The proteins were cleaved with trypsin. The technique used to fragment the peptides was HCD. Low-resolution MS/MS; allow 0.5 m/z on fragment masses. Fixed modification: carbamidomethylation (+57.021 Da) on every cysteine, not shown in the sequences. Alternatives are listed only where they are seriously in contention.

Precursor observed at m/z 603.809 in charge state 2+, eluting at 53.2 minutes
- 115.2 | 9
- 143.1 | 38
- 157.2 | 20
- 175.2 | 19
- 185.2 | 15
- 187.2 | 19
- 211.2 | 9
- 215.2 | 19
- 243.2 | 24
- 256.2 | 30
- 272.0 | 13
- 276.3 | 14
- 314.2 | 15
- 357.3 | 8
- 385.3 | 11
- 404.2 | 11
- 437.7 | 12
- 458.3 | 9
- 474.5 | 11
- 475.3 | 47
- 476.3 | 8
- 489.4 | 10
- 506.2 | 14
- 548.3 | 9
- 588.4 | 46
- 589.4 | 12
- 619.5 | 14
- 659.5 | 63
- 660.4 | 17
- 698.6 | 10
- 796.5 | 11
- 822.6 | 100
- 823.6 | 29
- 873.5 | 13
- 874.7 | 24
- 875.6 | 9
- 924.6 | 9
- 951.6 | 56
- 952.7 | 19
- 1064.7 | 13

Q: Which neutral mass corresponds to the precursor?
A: M = (m/z − 1.00728) × 2 = 1205.603 Da.

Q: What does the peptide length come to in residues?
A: Length: 11 residues.

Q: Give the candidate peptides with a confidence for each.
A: AAIEYAIANDR
Probability: 85%

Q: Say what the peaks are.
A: 115.2 a2+, 143.1 b2+, 157.2 y1-H2O+, 175.2 y1+, 256.2 b3+, 357.3 a4+, 385.3 b4+, 404.2 y3+, 458.3 y4-NH3+, 475.3 y4+, 476.3 y4+ iso1, 548.3 b5+, 588.4 y5+, 589.4 y5+ iso1, 619.5 b6+, 659.5 y6+, 660.4 y6+ iso1, 822.6 y7+, 823.6 y7+ iso1, 951.6 y8+, 952.7 y8+ iso1, 1064.7 y9+

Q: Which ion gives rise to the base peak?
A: The peak at m/z 822.6 is y7+: the last 7 residues (YAIANDR), charge 1+.